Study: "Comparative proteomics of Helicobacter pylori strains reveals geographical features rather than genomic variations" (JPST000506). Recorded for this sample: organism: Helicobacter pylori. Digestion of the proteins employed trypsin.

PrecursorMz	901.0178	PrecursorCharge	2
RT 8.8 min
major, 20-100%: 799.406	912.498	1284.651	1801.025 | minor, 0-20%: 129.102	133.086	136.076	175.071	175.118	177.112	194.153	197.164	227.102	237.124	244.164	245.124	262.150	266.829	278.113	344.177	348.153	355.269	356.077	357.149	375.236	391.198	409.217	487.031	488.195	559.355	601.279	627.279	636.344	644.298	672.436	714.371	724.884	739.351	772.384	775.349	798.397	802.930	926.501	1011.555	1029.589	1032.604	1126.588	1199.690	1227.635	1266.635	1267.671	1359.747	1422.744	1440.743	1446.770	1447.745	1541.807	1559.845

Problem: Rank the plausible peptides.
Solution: KLISC(+57.02)GIDELLALISR
Probability: 99%

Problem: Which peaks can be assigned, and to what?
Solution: 175.118 = y1; 245.124 = y2-NH3; 262.150 = y2; 355.269 = b3; 375.236 = y3; 559.355 = y5; 672.436 = y6; 1029.589 = y9; 1199.690 = y11; 1359.747 = y12; 1446.770 = y13; 1541.807 = y14-H2O; 1559.845 = y14; 1801.025 = p

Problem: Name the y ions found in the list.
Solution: y1, y2, y3, y5, y6, y9, y11, y12, y13 and y14.

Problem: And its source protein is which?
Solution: UPF0026 protein HP_0117 (HP_0117, P56080, Helicobacter pylori), residues 250 to 265.

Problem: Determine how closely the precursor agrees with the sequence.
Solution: With a calculated m/z of 901.0162, the error comes to +1.7 ppm.